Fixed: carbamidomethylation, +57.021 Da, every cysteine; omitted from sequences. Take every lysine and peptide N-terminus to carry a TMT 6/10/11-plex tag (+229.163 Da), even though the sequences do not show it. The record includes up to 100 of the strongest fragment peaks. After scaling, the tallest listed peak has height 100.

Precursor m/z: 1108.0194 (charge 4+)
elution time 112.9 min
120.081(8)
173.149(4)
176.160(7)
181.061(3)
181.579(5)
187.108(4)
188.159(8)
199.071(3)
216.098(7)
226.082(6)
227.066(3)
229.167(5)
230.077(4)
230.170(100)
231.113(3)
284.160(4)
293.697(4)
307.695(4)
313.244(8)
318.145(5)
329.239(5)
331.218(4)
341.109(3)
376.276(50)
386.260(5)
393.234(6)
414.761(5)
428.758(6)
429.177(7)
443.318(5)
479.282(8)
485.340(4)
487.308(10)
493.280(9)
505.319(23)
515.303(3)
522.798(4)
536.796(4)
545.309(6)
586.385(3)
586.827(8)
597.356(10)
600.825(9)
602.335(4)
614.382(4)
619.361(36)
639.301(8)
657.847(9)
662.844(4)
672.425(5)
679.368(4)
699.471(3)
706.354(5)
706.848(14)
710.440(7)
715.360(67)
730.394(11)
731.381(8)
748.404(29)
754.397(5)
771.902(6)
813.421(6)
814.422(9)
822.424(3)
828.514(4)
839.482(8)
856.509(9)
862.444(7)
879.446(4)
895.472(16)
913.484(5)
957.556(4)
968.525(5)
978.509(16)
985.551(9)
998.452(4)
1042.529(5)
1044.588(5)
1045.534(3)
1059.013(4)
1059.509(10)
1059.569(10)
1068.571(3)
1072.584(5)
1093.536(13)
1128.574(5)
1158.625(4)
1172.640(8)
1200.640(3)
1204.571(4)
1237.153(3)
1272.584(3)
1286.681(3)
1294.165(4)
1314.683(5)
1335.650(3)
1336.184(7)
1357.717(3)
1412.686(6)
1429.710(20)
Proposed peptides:
#1 VREIEESQNDITNVKEEDT(+79.97)IDNQDT(+79.97)FENEK, 95%
Share of listed intensity explained: 71%
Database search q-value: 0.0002
Protein match: Translation initiation factor eIF2B subunit epsilon (PF3D7_1213900, A0A144A0U7)
Protein's organism: Plasmodium falciparum
Neutral mass: 4428.048 Da
Stretches of unproven order: I4-E5, V14-D18, T19-T25
Identified fragments:
  376.276 y1
  505.319 y2
  619.361 y3
  748.404 y4
  895.472 y5
  329.239 b1
  485.340 b2
  614.382 b3
  307.695 b3++
  856.509 b5
  428.758 b5++
  985.551 b6
  493.280 b6++
  1072.584 b7
  536.796 b7++
  1200.640 b8
  600.825 b8++
  1314.683 b9
  657.847 b9++
  1429.710 b10
  715.360 b10++
  771.902 b11++
  822.424 b12++
  879.446 b13++
  1294.165 b18++
  487.308 y2-H2O
  602.335 y3-NH3
  730.394 y4-H2O
  731.381 y4-NH3
  978.509 y6-H3PO4
  1093.536 y7-H3PO4
  1335.650 y9-H3PO4
  597.356 b3-NH3
  710.440 b4-NH3
  839.482 b5-NH3
  968.525 b6-NH3
  1412.686 b10-NH3
  706.354 b10-H2O++
  706.848 b10-NH3++
  813.421 b12-H2O++
  586.385 a3
  828.514 a5
  957.556 a6
  1044.588 a7
  1172.640 a8
  216.098 internal SQ
  230.077 internal ND
  672.425 internal TNVK
  120.081 immonium F
  230.170 whole tag

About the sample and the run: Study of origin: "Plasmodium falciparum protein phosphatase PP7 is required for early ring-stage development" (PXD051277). The biological material was derived from Plasmodium falciparum 3D7. Recorded for this sample: strain: 3D7 DiCre PP7-HA:loxP; material: schizonts (saponin-lysed parasite pellet); medium: RPMI 1640 with Albumax II in human erythrocytes; extract: SMOAC phosphopeptide enrichment, basic reversed-phase fractionation; tmt channels: vehicle (DMSO) vs rapamycin-induced PP7 disruption, 5 each; fraction: fraction 4. Proteolysis: trypsin. The peptide ions were fragmented by HCD; the mass spectrometer was Orbitrap Eclipse.